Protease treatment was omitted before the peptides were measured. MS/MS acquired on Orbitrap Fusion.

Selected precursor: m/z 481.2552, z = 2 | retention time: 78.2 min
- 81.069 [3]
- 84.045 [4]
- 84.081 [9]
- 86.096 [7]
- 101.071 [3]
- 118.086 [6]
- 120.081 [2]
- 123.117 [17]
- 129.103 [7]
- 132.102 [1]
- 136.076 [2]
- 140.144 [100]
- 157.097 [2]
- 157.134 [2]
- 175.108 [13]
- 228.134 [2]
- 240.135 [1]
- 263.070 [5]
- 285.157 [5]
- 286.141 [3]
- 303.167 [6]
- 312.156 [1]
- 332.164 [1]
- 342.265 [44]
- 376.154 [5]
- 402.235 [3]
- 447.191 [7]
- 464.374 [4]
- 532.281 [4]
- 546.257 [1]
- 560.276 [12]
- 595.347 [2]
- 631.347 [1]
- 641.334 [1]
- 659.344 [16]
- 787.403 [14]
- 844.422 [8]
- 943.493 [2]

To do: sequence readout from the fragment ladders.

A neutral mass of 960.496 Da follows from the precursor at m/z 481.2552 with charge 2+.

y fragments, read from the C-terminus, starting with one water and one proton (19.018):
y1 118.086: +99.068 = V
y2 175.108: +57.022 = G
y3 303.167: +128.059 = Q
y4 402.235: +99.068 = V
Interval from the last y ion to the full peptide (MH+): 559.27 = a gap that this step does not resolve

b ions in order from the N-terminus, measured from a proton (1.007):
b ion 332.164: +331.157 = a gap that this step does not resolve
b ion 447.191: +115.027 = D
b ion 560.276: +113.085 = L/I
b ion 659.344: +99.068 = V
b ion 787.403: +128.059 = Q
b ion 844.422: +57.019 = G
What remains between the final b ion and the whole peptide (MH+, less water)? 99.07 = V

Combined: [331.157]DLVQGV. These steps give only the mass of each gap. Each L may be isoleucine.

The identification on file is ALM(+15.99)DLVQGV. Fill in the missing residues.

- ALM(+15.99): calculated 331.157, observed 331.157
Calculated mass 960.495 Da; observed 960.496 Da.

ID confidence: 99%
Annotation:
* 84.045 = imm(Q-NH3)
* 86.096 = imm(L/I)
* 101.071 = imm(Q)
* 118.086 = y1+
* 157.097 = y2-H2O+
* 157.134 = a2+
* 175.108 = y2+
* 285.157 = y3-H2O+
* 286.141 = y3-NH3+
* 303.167 = y3+
* 332.164 = b3+
* 376.154 = int. LM(+15.99)D
* 402.235 = y4+
* 447.191 = b4+
* 532.281 = a5+
* 560.276 = b5+
* 595.347 = b6-CH4SO+
* 631.347 = a6+
* 641.334 = b6-H2O+
* 659.344 = b6+
* 787.403 = b7+
* 844.422 = b8+